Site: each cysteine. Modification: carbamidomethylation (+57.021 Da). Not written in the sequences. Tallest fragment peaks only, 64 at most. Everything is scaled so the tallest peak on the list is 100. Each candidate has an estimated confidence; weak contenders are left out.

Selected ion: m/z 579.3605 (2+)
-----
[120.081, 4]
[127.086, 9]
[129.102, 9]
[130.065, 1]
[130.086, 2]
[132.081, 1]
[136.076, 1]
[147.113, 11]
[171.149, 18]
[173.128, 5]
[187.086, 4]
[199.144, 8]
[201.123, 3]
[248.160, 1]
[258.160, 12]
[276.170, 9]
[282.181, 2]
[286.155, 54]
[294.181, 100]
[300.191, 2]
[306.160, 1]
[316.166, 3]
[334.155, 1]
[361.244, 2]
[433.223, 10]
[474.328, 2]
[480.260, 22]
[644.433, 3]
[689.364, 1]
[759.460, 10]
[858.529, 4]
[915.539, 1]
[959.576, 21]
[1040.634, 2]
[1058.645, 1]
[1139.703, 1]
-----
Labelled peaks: 959.576: y9 | 171.149: a2 | 147.113: y1 | 759.460: y7 | 129.102: y1-H2O | 199.144: b2 | 858.529: y8 | 644.433: y6 | 130.086: y1-NH3 | 474.328: y4 | 282.181: b3-H2O | 300.191: b3 | 1040.634: y10-H2O | 361.244: y3 | 248.160: y2 | 1058.645: y10
Shortlist: {"VVTVDGILLTK": 0.99}
Modified residues: none; Elemental formula: C53H96N12O16; Calculated monoisotopic mass: 1156.7067 Da; Share of listed intensity explained: 29%; Backbone bonds with an ion: 9 of 10; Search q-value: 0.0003; Neutral mass: 1156.706 Da; Stretches of unproven order: G6-I7

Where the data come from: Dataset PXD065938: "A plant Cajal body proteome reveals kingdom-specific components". Biological source: Nicotiana benthamiana. Digested with trypsin. Fragment m/z values are singly charged equivalents where a charge could be assigned, and as recorded otherwise.